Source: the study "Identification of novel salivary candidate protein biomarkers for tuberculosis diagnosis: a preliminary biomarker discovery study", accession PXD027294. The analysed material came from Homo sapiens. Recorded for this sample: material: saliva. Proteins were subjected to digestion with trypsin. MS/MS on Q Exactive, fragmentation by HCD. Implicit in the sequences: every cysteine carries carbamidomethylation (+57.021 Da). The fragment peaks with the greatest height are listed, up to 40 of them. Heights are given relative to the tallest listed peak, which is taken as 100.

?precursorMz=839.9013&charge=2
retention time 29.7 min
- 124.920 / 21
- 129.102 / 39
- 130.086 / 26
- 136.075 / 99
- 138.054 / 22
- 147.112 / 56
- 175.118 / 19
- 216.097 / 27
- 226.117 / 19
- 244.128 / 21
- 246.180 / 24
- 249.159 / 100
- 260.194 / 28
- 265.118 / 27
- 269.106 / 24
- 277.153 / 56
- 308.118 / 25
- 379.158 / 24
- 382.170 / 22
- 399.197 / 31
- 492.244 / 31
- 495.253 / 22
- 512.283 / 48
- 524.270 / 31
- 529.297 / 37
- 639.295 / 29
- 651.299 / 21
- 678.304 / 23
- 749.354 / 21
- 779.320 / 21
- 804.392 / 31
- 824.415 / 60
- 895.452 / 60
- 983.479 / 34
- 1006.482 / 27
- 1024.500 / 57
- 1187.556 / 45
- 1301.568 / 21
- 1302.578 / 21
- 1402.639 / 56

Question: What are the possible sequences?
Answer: IYTNYEAGKDDYVK
Confidence: 0.99

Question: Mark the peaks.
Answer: 249.159 is a2+, 136.075 is immonium Y, 824.415 is y7+, 895.452 is y8+, 1024.500 is y9+, 277.153 is b2+, 147.112 is y1+, 1402.639 is y12+, 1187.556 is y10+, 129.102 is y1-H2O+, 492.244 is b4+, 524.270 is y4+, 639.295 is y5+, 265.118 is internal-YT, 216.097 is internal-TN, 1006.482 is y9-H2O+, 130.086 is y1-NH3+, 379.158 is internal-YTN, 246.180 is y2+, 651.299 is y11++, 244.128 is internal-KD

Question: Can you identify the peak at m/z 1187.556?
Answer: Ion y10+ is the peak at m/z 1187.556: the last 10 residues (YEAGKDDYVK), charge 1+.

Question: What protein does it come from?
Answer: Glutathione S-transferase P (GSTP1, P09211), residues 108 to 121.